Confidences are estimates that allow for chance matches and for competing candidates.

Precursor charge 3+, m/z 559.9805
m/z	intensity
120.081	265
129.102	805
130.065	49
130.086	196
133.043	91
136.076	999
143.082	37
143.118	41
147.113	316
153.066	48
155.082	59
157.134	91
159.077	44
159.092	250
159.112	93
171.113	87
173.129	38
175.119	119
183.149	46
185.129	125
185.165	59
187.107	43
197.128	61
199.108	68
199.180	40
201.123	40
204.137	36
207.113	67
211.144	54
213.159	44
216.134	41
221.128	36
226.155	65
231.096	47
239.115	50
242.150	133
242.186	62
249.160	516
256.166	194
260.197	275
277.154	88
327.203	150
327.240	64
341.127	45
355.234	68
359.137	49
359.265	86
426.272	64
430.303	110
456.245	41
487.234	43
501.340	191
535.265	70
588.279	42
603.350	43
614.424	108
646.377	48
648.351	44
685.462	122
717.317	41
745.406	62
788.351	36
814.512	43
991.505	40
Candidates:
1. YIKPTC[Carbamidomethyl]TEALAAVLK - 99%
PTMs: carbamidomethylation on C6
Precursor error: +1.5 ppm
Matched intensity: 72%
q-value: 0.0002
Order not shown by the fragments: Y1-I2, K3-T5, C6-E8
Ion assignments: y1+ (147.113) | y2+ (260.197) | y3+ (359.265) | y4+ (430.303) | y5+ (501.340) | y6+ (614.424) | y7+ (685.462) | b2+ (277.154) | b5+ (603.350) | y1-H2O+ (129.102) | y1-NH3+ (130.086) | y2-H2O+ (242.186) | a2+ (249.160) | AA internal (143.082) | AV-CO internal (143.118) | AL-CO internal (157.134) | AV internal (171.113) | AL internal (185.129) | VL-CO internal (185.165) | PT internal (199.108) | VL internal (213.159) | KP internal (226.155) | TE internal (231.096) | AAV internal (242.150) | ALA internal (256.166) | KPT internal (327.203) | PTC[Carbamidomethyl]-H2O internal (341.127) | LAAV internal (355.234) | PTC[Carbamidomethyl] internal (359.137) | KPTC[Carbamidomethyl] internal (487.234) | imm(C(cam)) (133.043) | imm(Y) (136.076)

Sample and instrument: Enzyme: trypsin. Instrument used: Q Exactive.